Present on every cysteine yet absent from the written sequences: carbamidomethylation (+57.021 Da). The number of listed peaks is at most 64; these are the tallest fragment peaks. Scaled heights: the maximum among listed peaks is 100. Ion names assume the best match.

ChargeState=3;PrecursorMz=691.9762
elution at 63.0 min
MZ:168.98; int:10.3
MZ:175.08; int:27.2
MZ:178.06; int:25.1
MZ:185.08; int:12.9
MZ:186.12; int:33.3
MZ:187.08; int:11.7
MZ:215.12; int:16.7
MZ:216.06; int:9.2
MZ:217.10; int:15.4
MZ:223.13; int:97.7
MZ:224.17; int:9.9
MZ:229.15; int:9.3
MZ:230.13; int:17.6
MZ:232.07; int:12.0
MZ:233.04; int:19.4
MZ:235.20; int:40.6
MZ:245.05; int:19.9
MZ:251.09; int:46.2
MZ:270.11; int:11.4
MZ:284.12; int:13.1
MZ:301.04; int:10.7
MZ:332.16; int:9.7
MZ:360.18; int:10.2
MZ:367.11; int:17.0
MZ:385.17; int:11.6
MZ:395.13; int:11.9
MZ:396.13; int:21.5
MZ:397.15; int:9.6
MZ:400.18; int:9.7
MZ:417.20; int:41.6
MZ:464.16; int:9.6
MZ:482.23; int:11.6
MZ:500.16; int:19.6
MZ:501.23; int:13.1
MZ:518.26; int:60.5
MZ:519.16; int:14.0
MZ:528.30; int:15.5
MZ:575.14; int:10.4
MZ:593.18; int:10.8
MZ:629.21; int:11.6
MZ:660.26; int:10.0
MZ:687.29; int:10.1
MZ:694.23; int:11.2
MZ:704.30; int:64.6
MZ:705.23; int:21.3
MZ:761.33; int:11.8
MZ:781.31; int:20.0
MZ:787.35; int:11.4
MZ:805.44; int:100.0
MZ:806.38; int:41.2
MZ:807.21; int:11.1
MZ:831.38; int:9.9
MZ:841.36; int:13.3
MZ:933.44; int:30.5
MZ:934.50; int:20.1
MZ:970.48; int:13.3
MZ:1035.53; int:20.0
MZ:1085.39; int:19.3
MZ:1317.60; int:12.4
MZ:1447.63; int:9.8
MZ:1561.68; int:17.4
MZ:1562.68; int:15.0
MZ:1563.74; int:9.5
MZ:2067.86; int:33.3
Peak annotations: 175.08 y1, 232.07 y2, 360.18 y3, 417.20 y4, 518.26 y5, 704.30 y6, 805.44 y7, 933.44 y8, 1317.60 y12, 1561.68 y14, 781.31 y14++, 831.38 y15++, 251.09 b2, 215.12 y2-NH3, 400.18 y4-NH3, 500.16 y5-H2O, 687.29 y6-NH3, 787.35 y7-H2O, 233.04 b2-H2O, 396.13 b3-H2O, 223.13 a2, 519.16 y5 isotope, 705.23 y6 isotope, 806.38 y7 isotope, 934.50 y8 isotope, 1562.68 y14 isotope
Likeliest peptide: YSYVDEN(-nh3)GETKTWTGQGR
Est. probability: 70%
Neutral mass: 2072.907 Da

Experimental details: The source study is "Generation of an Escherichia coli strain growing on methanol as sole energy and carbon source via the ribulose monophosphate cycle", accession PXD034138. The material is from Escherichia coli. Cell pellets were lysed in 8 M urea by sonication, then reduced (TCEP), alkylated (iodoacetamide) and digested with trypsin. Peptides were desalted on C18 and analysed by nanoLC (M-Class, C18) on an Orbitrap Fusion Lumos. Recorded for this sample: material: cells. Proteolytic enzyme: trypsin. Mass spectrometer used: Orbitrap Fusion Lumos. Fragments were measured at unit resolution, so match them within 0.5 m/z.